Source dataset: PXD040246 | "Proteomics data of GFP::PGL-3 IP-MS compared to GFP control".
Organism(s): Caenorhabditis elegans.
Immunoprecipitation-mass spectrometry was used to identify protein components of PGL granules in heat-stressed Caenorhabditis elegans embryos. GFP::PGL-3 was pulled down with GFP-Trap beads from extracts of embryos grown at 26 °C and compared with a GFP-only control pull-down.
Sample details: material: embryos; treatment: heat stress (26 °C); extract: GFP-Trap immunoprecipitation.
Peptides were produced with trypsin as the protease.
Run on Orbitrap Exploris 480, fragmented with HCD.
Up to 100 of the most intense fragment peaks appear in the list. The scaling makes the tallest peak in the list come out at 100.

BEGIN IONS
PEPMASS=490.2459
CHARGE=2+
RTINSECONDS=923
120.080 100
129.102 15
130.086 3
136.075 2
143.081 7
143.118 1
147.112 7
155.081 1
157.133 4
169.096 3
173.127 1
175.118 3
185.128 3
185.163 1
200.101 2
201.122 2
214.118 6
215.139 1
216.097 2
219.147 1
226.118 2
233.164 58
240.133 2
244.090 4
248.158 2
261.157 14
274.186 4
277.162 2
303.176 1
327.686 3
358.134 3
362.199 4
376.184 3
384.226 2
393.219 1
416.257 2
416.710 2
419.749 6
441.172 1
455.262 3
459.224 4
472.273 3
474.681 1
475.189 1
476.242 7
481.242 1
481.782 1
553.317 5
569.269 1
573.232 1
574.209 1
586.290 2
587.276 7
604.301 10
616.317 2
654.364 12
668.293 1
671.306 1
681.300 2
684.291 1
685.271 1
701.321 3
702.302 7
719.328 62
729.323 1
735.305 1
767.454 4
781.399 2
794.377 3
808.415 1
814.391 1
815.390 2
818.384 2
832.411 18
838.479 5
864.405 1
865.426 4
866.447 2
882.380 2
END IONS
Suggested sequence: FLDQNTNK
Certainty: confident, 99%
Molecular formula: C42H66N12O15; Calculated monoisotopic mass: 978.4771 Da; Error: +0.2 ppm; Matched intensity: 72%; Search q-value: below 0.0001; Source protein: DUF3402 domain-containing protein (farl-11, A0A1D3PCL0); Protein positions: 718-725; Species: Caenorhabditis elegans; Precursor neutral mass: 978.477 Da; Order not shown by the fragments: none
Interpreted peaks:
- y1, 147.112
- y3, 362.199
- y4, 476.242
- y5, 604.301
- y7, 832.411
- y7²⁺, 416.710
- b2, 261.157
- b3, 376.184
- b6, 719.328
- y1-H2O, 129.102
- y1-NH3, 130.086
- y4-NH3, 459.224
- y5-H2O, 586.290
- y5-NH3, 587.276
- y7-H2O, 814.391
- y7-NH3, 815.390
- b6-H2O, 701.321
- b6-NH3, 702.302
- a2, 233.164
- parent-H2O²⁺, 481.242
- int NT, 216.097
- int DQ, 244.090
- int DQN, 358.134
- immonium F, 120.080